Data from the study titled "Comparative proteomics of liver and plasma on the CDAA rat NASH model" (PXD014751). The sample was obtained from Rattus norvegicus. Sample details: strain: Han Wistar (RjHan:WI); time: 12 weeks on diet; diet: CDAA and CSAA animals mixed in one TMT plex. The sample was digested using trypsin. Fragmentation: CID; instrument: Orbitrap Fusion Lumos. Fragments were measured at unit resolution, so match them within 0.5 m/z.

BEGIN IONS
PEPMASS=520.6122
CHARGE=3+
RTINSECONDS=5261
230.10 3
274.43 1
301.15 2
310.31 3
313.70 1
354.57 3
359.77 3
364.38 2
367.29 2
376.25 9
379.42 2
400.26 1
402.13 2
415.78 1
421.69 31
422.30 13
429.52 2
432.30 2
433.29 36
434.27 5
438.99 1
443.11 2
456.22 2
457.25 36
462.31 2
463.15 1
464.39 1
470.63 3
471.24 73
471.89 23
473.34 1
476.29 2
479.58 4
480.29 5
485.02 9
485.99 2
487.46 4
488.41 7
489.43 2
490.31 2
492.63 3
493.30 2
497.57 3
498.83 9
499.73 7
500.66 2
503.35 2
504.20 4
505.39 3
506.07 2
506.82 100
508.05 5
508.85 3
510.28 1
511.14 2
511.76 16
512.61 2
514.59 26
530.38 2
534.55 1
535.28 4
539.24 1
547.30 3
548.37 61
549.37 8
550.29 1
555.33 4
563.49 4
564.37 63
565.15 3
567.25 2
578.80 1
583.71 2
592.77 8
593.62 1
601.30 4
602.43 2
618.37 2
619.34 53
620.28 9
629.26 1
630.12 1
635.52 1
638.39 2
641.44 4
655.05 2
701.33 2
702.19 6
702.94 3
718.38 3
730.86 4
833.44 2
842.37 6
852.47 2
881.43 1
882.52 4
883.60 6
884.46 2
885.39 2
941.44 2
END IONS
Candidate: [TMT6plex]-HLSC[Carbamidomethyl]DVADGK[TMT6plex]
P(correct): 99%
PTMs: a TMT 6/10/11-plex tag on the N-terminus, carbamidomethylation on C4 and a TMT 6/10/11-plex tag on K10; Chemical formula: C60[13C]8H112N16[15N]2O21S; Share of listed intensity explained: 63%; Bonds covered: 7 of 9; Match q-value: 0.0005; Source protein: Glycogen debranching enzyme (Agl, A6HVA9); Position in protein: 256-265; Measured neutral mass: 1558.815 Da; Specificity: one end was not made by the enzyme; Residues the ladder does not order: H1-L2, C4-D5
Peak labels:
m/z 376.25: y1
m/z 433.29: y2
m/z 548.37: y3
m/z 619.34: y4
m/z 718.38: y5
m/z 359.77: y5²⁺
m/z 480.29: b2
m/z 567.25: b3
m/z 842.37: b5
m/z 421.69: b5²⁺
m/z 471.24: b6²⁺
m/z 506.82: b7²⁺
m/z 564.37: b8²⁺
m/z 592.77: b9²⁺
m/z 601.30: y4-H2O
m/z 514.59: parent-H2O³⁺
m/z 434.27: y2+i
m/z 549.37: y3+i
m/z 602.43: y4-H2O+i
m/z 620.28: y4+i